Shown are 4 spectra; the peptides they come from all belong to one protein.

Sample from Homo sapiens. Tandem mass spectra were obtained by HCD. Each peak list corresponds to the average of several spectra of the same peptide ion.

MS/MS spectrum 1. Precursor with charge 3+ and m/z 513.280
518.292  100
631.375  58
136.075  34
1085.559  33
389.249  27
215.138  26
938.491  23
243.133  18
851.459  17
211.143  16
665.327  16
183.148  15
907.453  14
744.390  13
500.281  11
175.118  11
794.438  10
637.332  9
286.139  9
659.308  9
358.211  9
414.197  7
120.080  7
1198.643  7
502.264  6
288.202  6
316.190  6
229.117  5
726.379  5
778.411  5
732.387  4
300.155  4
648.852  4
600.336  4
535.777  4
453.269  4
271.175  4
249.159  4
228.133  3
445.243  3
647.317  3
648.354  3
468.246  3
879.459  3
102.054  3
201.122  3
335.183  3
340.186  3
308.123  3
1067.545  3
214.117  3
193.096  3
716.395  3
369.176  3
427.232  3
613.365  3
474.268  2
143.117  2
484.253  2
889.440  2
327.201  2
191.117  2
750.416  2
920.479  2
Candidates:
1) LEPLFSGYIETLR [99%]
Ions assigned:
mz,ion
518.292,y4
631.375,y5
136.075,immonium Y
1085.559,y9
389.249,y3
215.138,a2
938.491,y8
243.133,b2
851.459,y7
211.143,int(PL)
665.327,int(PLFSGY)
183.148,int(PL-CO)
907.453,b8
744.390,b7
500.281,y4-H2O
175.118,y1
794.438,y6
358.211,int(PLF)
120.080,immonium F
1198.643,y10
502.264,int(PLFSG)
288.202,y2
316.190,y5 2+
726.379,b7-H2O
648.852,y11 2+ isotope
600.336,b5
453.269,b4
271.175,y2-NH3
445.243,int(PLFS)
648.354,y11 2+
879.459,a8
102.054,immonium E
340.186,b3
308.123,int(SGY)
1067.545,y9-H2O
716.395,a7
613.365,y5-H2O
889.440,b8-H2O
920.479,y8-H2O

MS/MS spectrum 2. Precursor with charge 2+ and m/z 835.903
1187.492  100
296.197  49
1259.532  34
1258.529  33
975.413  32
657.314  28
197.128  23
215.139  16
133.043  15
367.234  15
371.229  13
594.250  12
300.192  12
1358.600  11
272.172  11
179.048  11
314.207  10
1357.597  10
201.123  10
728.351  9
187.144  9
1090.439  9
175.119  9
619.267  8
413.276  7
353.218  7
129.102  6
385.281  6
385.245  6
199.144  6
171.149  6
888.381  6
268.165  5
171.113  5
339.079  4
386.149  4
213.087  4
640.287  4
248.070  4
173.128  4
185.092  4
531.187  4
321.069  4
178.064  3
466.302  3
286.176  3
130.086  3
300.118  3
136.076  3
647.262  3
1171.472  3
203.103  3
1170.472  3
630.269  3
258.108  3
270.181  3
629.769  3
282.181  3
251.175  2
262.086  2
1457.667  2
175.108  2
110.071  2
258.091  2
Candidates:
1) ITVVAPDSC(cam)APC(cam)QPR [99%]
Ions assigned:
mz,ion
1187.492,y10
296.197,b3-H2O
1259.532,y11 isotope
1258.529,y11
975.413,y8
657.314,y5
197.128,b2-H2O
215.139,b2
133.043,immonium C(cam)
367.234,int(VVAP)
371.229,int(TVVA)
594.250,y10 2+
300.192,int(TVV)
1358.600,y12 isotope
272.172,y2
314.207,b3
1357.597,y12
201.123,int(TV)
728.351,y6
187.144,a2
1090.439,y9
175.119,y1
413.276,b4
385.281,a4
199.144,int(VV)
171.149,int(VV-CO)
888.381,y7
268.165,int(VAP)
171.113,int(VA)
386.149,int(PC(cam)Q)
213.087,int(PD)
640.287,y5-NH3
248.070,int(SC(cam))
173.128,int(TV-CO)
185.092,int(PD-CO)
531.187,int(PDSC(cam)A)
466.302,b5-H2O
300.118,int(PDS)
1171.472,y10-NH3 isotope
1170.472,y10-NH3
630.269,y11 2+ isotope
270.181,int(VVA)
629.769,y11 2+
282.181,int(TVV-H2O)
258.091,int(PC(cam))

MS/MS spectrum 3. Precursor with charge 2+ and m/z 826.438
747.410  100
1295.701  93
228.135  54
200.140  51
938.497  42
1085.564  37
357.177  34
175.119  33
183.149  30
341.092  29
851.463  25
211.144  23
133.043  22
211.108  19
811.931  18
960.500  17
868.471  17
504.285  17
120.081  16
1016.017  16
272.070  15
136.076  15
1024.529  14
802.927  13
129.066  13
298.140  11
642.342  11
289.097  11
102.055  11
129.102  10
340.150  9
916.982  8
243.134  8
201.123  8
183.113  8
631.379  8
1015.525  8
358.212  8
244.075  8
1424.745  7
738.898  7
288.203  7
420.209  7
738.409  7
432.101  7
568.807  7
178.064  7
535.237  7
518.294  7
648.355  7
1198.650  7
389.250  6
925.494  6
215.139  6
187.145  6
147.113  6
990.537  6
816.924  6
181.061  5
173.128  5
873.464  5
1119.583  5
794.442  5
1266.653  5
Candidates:
1) NLEPLFSGYIETLR [99%]
Ions assigned:
mz,ion
1295.701,y11
228.135,b2
200.140,a2
938.497,y8
1085.564,y9
357.177,b3
175.119,y1
183.149,int(PL-CO)
851.463,y7
211.144,int(PL)
211.108,b2-NH3
120.081,immonium F
136.076,immonium Y
102.055,immonium E
340.150,b3-NH3
243.134,int(LE)
631.379,y5
358.212,int(PLF)
1424.745,y12
288.203,y2
518.294,y4
648.355,y11 2+
1198.650,y10
389.250,y3
215.139,int(TL)
187.145,int(TL-CO)
794.442,y6

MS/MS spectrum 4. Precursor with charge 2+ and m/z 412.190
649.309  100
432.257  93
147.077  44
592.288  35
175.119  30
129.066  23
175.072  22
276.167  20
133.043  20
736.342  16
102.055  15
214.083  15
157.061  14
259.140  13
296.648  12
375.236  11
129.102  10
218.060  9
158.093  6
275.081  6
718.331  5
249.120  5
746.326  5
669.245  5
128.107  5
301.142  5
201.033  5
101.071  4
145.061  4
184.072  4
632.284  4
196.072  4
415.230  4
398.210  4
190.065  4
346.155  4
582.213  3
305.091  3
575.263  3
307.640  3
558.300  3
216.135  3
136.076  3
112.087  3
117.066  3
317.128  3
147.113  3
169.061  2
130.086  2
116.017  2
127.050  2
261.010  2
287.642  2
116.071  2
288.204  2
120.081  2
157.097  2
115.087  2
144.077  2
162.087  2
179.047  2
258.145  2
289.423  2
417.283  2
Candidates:
1) SSGC(cam)GVTR [99%]
Ions assigned:
mz,ion
649.309,y6
432.257,y4
147.077,a2
592.288,y5
175.119,y1
175.072,b2
276.167,y2
133.043,immonium C(cam)
736.342,y7
214.083,b3-H2O
157.061,b2-H2O
259.140,y2-NH3
296.648,y5 2+
375.236,y3
129.102,int(GV-CO)
218.060,int(GC(cam))
158.093,y1-NH3
275.081,int(GC(cam)G)
718.331,y7-H2O
145.061,int(SG)
632.284,y6-NH3
415.230,y4-NH3
190.065,int(GC(cam)-CO)
305.091,int(SGC(cam))
575.263,y5-NH3
112.087,immonium R-NH3
117.066,int(SG-CO)
317.128,int(C(cam)GV)
127.050,int(SG-H2O)
287.642,y5-H2O 2+
157.097,int(GV)
258.145,int(GVT)

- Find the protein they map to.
  Keratin, type II cuticular Hb5 (KRT85, P78386).

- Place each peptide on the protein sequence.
  SSGCGVTR (9-16), NLEPLFSGYIETLR (167-180), LEPLFSGYIETLR (168-180), ITVVAPDSCAPCQPR (478-492).

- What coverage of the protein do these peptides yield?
  Sequence coverage is 7% (37 of 507 residues).